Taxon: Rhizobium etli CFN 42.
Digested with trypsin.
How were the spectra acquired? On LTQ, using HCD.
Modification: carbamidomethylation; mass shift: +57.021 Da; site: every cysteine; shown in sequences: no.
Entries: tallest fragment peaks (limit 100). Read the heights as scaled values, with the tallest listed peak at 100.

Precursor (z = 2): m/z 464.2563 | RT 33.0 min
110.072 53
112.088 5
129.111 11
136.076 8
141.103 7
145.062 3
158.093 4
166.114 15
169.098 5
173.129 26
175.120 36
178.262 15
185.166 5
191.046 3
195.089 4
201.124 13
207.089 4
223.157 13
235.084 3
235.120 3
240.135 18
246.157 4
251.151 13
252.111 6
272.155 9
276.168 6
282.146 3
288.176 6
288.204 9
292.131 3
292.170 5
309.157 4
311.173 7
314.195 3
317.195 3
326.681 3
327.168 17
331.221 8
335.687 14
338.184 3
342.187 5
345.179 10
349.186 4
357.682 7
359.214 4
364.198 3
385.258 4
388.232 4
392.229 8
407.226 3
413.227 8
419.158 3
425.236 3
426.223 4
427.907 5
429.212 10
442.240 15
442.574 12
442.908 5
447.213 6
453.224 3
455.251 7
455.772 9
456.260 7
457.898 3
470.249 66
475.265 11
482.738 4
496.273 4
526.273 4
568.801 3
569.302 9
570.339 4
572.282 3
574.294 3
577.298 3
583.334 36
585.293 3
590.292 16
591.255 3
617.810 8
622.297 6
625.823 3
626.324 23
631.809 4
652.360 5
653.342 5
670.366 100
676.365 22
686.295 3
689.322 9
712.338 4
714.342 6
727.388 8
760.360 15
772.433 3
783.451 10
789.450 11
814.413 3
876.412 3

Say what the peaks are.
670.366 -> y(6)+, 470.249 -> y(4)+, 110.072 -> imm(H), 583.334 -> y(5)+, 175.120 -> y(1)+, 173.129 -> internal SI-CO, 240.135 -> b(3)-H2O+, 327.168 -> b(4)-H2O+, 335.687 -> y(6)++, 201.124 -> internal SI, 345.179 -> b(4)+, 783.451 -> y(7)+, 413.227 -> y(3)+, 392.229 -> y(7)++, 455.251 -> parent-H2O++, 276.168 -> y(2)+, 292.170 -> y(5)++, 653.342 -> y(6)-NH3+, 652.360 -> y(6)-H2O+, 112.088 -> imm(R-NH3), 158.093 -> y(1)-NH3+, 195.089 -> internal GH, 453.224 -> y(4)-NH3+, 326.681 -> y(6)-H2O++, 145.062 -> b(2)+

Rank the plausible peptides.
GSISIGHTR
How sure: very high, 99%